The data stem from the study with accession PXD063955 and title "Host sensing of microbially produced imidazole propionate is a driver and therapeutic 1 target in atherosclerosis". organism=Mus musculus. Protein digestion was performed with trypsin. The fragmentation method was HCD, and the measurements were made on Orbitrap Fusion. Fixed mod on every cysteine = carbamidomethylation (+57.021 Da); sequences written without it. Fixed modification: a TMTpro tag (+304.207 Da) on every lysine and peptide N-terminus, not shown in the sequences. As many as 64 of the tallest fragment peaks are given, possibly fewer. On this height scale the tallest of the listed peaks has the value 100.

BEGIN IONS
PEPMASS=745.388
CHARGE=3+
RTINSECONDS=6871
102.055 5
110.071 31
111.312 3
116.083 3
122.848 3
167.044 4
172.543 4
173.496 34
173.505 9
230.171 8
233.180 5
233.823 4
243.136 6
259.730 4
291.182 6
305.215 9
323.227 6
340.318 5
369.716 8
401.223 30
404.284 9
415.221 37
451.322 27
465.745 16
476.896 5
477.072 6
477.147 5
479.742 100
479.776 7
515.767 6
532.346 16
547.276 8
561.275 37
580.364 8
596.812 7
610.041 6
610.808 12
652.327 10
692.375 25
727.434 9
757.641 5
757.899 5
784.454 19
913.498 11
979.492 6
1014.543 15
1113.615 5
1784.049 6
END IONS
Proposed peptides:
1) VQCHEYVTEGFEK, probability 0.99
Elemental formula: C87[13C]14H154N20[15N]4O30S; Share of listed intensity explained: 62%; Bonds covered: 12 of 12; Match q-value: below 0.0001; Observed mass: 2233.142 Da
Peak identities:
102.055	imm(E)
110.071	imm(H)
305.215	cleaved tag
404.284	b1
415.221	b4++
451.322	y1
479.742	b5++
532.346	b2
561.275	b6++
580.364	y2
610.808	b7++
652.327	b8-H2O++
692.375	b3
727.434	y3
784.454	y4
913.498	y5
1014.543	y6
1113.615	y7